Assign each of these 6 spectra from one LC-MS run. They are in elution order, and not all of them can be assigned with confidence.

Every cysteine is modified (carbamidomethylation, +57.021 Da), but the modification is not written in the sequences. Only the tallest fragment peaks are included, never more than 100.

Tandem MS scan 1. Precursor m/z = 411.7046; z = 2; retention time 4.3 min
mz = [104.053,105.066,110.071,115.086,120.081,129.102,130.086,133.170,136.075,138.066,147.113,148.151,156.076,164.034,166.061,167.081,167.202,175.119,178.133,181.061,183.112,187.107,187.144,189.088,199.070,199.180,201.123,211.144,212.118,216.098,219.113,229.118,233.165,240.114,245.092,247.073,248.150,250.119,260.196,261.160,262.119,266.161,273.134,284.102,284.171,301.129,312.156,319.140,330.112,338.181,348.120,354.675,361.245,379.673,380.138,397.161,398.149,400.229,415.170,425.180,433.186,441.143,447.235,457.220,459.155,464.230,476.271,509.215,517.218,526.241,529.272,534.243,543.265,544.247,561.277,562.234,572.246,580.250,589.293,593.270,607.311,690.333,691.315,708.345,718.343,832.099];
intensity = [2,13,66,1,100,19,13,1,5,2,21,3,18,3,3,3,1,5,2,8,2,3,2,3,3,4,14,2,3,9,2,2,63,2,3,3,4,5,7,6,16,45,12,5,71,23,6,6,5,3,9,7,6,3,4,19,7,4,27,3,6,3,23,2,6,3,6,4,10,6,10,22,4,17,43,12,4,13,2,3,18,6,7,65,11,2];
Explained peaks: [(104.053, "imm. M"), (129.102, "y1-H2O"), (130.086, "y1-NH3"), (147.113, "y1"), (199.070, "b2-NH3"), (216.098, "b2"), (260.196, "y2"), (319.140, "a3"), (330.112, "b3-NH3"), (361.245, "y3"), (476.271, "y4"), (607.311, "y5"), (718.343, "y6-NH3")]
Ranking:
1) SQMDTLK (probable)

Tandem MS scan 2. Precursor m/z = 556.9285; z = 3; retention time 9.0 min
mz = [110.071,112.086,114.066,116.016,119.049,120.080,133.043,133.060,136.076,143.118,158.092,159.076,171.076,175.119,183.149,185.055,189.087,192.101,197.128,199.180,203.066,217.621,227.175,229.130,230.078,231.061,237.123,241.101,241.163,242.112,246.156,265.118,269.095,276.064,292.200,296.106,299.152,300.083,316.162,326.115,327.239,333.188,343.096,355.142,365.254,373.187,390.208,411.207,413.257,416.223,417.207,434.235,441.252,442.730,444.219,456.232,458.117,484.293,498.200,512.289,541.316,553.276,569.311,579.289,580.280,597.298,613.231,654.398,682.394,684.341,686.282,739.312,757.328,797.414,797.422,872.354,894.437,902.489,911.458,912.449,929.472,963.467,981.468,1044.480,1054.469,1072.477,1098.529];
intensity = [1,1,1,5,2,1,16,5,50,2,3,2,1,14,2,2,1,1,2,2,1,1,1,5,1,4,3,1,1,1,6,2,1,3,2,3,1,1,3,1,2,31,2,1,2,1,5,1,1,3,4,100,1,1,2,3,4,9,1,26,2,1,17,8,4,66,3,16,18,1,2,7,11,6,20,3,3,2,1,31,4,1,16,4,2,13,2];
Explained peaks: no assignments
Ranking: no confident match

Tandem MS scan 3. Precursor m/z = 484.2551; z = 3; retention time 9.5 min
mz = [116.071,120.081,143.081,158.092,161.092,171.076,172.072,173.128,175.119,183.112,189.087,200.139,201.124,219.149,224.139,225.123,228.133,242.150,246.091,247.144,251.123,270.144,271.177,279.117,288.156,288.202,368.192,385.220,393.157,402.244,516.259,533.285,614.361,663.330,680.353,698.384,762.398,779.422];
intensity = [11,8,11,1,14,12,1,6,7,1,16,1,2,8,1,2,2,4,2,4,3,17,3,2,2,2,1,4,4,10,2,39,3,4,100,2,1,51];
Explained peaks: no assignments
Ranking: no reliable match

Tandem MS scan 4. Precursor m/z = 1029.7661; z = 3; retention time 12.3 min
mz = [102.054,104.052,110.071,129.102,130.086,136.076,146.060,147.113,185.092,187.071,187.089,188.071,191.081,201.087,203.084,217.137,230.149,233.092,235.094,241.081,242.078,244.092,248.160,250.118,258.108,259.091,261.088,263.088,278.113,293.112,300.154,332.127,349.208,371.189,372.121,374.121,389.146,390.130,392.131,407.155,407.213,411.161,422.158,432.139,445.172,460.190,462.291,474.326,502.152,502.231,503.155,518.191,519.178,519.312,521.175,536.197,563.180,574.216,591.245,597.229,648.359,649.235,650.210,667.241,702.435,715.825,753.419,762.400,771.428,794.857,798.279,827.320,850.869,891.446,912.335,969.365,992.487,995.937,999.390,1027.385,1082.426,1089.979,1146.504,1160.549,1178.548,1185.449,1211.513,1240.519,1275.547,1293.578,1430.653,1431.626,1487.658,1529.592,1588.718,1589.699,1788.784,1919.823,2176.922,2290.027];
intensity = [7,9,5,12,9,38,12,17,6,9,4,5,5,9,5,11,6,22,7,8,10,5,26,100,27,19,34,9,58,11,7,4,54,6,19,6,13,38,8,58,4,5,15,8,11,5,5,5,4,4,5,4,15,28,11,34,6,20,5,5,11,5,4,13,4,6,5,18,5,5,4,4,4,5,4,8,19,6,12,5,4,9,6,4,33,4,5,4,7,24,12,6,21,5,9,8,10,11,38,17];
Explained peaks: no assignments
Ranking: not identified

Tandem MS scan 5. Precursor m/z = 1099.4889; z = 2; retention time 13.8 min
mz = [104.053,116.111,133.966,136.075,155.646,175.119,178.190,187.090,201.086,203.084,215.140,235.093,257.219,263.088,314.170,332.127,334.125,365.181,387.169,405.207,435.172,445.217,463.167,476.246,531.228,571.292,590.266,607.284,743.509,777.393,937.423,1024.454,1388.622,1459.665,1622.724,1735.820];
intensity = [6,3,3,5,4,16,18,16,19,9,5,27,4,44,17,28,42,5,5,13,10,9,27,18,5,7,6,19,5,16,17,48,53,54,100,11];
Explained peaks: no assignments
Ranking: unknown

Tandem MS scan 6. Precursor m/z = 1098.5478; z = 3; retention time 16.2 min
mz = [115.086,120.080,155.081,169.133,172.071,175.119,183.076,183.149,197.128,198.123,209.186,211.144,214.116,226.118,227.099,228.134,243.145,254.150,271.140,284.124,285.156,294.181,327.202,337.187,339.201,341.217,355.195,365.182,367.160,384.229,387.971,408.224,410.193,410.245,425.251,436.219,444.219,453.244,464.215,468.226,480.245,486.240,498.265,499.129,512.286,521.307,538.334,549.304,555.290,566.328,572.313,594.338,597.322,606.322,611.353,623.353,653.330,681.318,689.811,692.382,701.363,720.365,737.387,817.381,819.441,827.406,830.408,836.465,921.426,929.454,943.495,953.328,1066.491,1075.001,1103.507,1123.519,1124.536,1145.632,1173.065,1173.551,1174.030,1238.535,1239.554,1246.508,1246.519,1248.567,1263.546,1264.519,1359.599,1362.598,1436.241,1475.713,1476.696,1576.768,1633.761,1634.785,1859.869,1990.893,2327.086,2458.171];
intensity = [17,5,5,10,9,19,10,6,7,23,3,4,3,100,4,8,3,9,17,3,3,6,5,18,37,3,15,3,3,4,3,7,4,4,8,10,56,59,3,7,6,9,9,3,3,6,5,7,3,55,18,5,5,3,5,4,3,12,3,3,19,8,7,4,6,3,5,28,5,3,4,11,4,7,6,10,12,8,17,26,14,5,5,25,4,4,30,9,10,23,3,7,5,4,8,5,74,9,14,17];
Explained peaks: no assignments
Ranking: unidentified

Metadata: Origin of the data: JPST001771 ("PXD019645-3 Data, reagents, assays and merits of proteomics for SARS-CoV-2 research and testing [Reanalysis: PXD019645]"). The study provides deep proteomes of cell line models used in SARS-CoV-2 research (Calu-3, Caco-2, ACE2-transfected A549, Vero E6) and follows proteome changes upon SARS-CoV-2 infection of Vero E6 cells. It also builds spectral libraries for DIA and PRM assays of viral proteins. Experimental condition: material: cells. The protein sample was treated with trypsin for digestion. Instrument = Orbitrap Fusion Lumos.